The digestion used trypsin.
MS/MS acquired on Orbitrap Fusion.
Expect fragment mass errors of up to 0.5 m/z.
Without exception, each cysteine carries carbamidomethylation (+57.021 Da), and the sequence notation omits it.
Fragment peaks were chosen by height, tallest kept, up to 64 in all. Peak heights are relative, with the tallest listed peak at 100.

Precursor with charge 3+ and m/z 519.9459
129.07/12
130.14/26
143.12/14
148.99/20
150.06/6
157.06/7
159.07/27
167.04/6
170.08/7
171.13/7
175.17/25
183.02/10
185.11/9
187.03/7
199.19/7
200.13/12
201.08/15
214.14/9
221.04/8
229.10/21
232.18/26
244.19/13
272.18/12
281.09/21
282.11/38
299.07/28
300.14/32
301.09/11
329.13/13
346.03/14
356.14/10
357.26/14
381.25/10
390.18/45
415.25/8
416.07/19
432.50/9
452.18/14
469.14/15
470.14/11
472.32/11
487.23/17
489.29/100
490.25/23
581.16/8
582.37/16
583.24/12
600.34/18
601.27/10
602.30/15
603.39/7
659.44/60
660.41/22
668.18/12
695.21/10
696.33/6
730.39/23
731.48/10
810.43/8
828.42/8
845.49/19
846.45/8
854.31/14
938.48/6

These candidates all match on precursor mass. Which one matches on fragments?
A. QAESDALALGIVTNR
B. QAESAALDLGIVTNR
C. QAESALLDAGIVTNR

Answer: C (QAESALLDAGIVTNR). The number of matched b and y ions is 8 for A, 9 for B and 13 for C.

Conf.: 0.99
Marked peaks: 489.29: y4; 659.44: y6; 390.18: y3; 175.17: y1; 490.25: y4 13C; 730.39: y7; 660.41: y6 13C; 845.49: y8; 600.34: b6; 487.23: b5; 602.30: y5; 329.13: b3; 272.18: y2-NH3; 200.13: b2; 731.48: y7 13C; 828.42: b8; 846.45: y8 13C; 810.43: b8-H2O; 157.06: y1-H2O; 603.39: y5 13C; 938.48: b10-H2O